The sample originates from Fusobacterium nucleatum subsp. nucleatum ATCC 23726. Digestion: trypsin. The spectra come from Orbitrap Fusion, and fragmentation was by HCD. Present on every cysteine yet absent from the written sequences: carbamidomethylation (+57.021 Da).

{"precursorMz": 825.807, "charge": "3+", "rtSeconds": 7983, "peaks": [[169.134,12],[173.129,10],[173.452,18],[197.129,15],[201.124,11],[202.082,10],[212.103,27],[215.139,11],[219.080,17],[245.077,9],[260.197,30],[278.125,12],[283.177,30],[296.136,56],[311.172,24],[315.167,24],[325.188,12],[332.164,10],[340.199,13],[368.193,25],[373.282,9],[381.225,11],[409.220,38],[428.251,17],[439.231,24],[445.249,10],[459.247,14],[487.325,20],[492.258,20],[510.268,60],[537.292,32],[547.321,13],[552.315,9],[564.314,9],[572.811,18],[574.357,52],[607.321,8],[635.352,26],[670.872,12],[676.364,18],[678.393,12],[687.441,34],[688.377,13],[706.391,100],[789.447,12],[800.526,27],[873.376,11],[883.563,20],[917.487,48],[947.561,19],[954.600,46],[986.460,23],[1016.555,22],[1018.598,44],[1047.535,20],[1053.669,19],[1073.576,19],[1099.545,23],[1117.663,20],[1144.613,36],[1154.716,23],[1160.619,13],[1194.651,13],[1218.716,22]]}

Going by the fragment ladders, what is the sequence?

Charge 3+ and m/z 825.807 put the neutral mass of the precursor at 2474.399 Da.

Series: y; read from: C-terminus; start: water plus a proton (19.018):
y2 260.197: +241.179 = possibly K + L/I
y3 373.282: +113.085 = L/I
y4 487.325: +114.043 = N
y5 574.357: +87.032 = S
y6 687.441: +113.084 = L/I
y7 800.526: +113.085 = L/I
y8 947.561: +147.035 = M(+15.99)
y9 1018.598: +71.037 = A
y10 1117.663: +99.065 = V
y11 1218.716: +101.053 = T
MH+ exceeds the last y ion by 1256.69, corresponding to an unresolved gap

Reading from the N-terminal end, the b series starts at a proton (1.007):
b? 296.136: +295.129 = an unresolved gap
b? 409.220: +113.084 = L/I
b? 510.268: +101.048 = T
b? 607.321: +97.053 = P
b? 706.391: +99.070 = V
b? 917.487: +211.096 = possibly N + P
b? 1016.555: +99.068 = V
b? 1073.576: +57.021 = G
b? 1144.613: +71.037 = A

Across the two ladders, b 1144.613 to the complement of y 1218.716: 113.08 = L/I

These steps get as far as <gap 295.129>LTPV<gap 211.096>VGALTVAM(ox)LLSNL<gap 241.179>, leaving the gaps open. L = Leu or Ile.

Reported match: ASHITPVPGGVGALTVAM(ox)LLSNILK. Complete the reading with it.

295.129: ASH, 295.128 by calculation
211.096: PGG, 211.096 by calculation
241.179: LK, 241.179 by calculation
Its calculated mass is 2474.393 Da, and the precursor gives 2474.399.

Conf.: 99%
Fragment ions:
int(PV-CO): 169.13
int(TV-CO): 173.13
int(PV): 197.13
int(TV): 201.12
int(SN): 202.08
int(PGG): 212.10
int(IT): 215.14
int(AM(ox)): 219.08
y2: 260.20
b3-H2O: 278.13
b3: 296.14
int(VPGG): 311.17
int(LSN): 315.17
int(AM(ox)L): 332.16
int(PGGVG): 368.19
y3: 373.28
a4: 381.23
b4: 409.22
int(LLSN): 428.25
int(SHIT): 439.23
int(AM(ox)LL): 445.25
b10 2+: 459.25
y4: 487.33
b5-H2O: 492.26
b5: 510.27
b12 2+: 537.29
b13 2+: 572.81
y5: 574.36
b6: 607.32
b15-H2O 2+: 670.87
a7: 678.39
y6: 687.44
b7-H2O: 688.38
b7: 706.39
y7: 800.53
y8-CH4SO: 883.56
b10: 917.49
y8: 947.56
y9-CH4SO: 954.60
b11: 1016.56
y9: 1018.60
y10-CH4SO: 1053.67
b12: 1073.58
y10: 1117.66
b13: 1144.61
y11-CH4SO: 1154.72
y11: 1218.72